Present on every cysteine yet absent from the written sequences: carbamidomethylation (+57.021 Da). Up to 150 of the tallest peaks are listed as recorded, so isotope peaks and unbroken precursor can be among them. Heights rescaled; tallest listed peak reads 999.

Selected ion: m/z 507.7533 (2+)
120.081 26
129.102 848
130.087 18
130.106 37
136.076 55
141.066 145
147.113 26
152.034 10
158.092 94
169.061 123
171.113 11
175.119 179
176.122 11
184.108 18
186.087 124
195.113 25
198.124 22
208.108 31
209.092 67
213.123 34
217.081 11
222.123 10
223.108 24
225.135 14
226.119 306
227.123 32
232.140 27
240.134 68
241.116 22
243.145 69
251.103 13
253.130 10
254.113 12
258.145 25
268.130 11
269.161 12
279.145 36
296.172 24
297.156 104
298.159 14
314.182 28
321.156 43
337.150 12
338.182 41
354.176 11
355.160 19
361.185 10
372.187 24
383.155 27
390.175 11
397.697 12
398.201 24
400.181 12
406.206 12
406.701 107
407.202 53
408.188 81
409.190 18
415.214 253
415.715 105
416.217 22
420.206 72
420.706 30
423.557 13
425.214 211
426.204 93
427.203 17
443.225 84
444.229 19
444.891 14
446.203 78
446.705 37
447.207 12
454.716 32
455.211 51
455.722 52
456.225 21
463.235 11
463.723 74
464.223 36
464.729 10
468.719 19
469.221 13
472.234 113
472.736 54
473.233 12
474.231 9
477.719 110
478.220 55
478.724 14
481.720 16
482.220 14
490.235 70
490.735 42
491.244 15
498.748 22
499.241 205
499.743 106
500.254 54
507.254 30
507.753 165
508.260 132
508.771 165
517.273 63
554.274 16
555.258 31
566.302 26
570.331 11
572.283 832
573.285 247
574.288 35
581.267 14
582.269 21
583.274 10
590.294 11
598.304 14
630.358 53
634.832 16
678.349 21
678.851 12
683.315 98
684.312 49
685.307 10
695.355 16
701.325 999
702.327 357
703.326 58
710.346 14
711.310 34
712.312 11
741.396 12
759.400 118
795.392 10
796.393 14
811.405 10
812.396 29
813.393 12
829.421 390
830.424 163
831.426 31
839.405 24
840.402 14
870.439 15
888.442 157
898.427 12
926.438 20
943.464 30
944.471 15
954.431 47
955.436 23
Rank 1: ANKEFSYR - 99%
Molecular formula: C45H67N13O14
Calculated mass: 1013.4930 Da
Intensity explained: 61%
Cleavages seen: 7 of 7
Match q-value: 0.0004
From protein: Thyroxine-binding globulin (LOC127375470, A0A8P4KNY5)
Residues: 50-57
Taxon: Dicentrarchus labrax
Order not fixed by the main ion series: none
Fragment assignments: 120.08 immonium F; 136.08 immonium Y; 158.09 a2; 169.06 b2-17; 175.12 y1; 176.12 y1 isotope; 186.09 b2; 223.11 int(SY-28); 240.13 int(KE-18); 243.15 int(NK); 251.10 int(SY); 258.15 int(KE); 296.17 b3-18; 297.16 b3-17; 298.16 b3-17 isotope; 314.18 b3; 321.16 y2-17; 338.18 y2; 354.18 int(NKE-18); 372.19 int(NKE); 406.21 y6-18(2+); 406.70 y6-17(2+); 407.20 y3-18; 408.19 y3-17; 409.19 y3-17 isotope; 415.21 y6(2+); 415.72 y6(2+) isotope; 416.22 y6(2+) 2nd isotope; 425.21 y3; 443.23 b4; 444.23 b4 isotope; 463.24 y7-18(2+); 463.72 y7-17(2+); 464.22 y7-17(2+) isotope; 464.73 y7-17(2+) 2nd isotope; 472.23 y7(2+); 472.74 y7(2+) isotope; 473.23 y7(2+) 2nd isotope; 498.75 precursor-18(2+); 499.24 precursor-17(2+); 499.74 precursor-17(2+) isotope; 507.75 precursor(2+); 554.27 y4-18; 555.26 y4-17; 572.28 y4; 573.29 y4 isotope; 574.29 y4 2nd isotope; 590.29 b5; 683.32 y5-18; 684.31 y5-18 isotope; 701.33 y5; 702.33 y5 isotope; 703.33 y5 2nd isotope; 811.41 y6-18; 812.40 y6-17; 813.39 y6-17 isotope; 829.42 y6; 830.42 y6 isotope; 831.43 y6 2nd isotope; 926.44 y7-17; 943.46 y7; 944.47 y7 isotope

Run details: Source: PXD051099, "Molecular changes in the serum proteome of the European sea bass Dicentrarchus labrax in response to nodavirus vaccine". organism=Dicentrarchus labrax. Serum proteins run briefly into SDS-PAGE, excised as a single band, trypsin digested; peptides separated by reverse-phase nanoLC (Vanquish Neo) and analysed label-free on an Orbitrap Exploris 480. Recorded for this sample: material: blood serum. enzyme=trypsin. The instrument in this experiment was Orbitrap Exploris 480.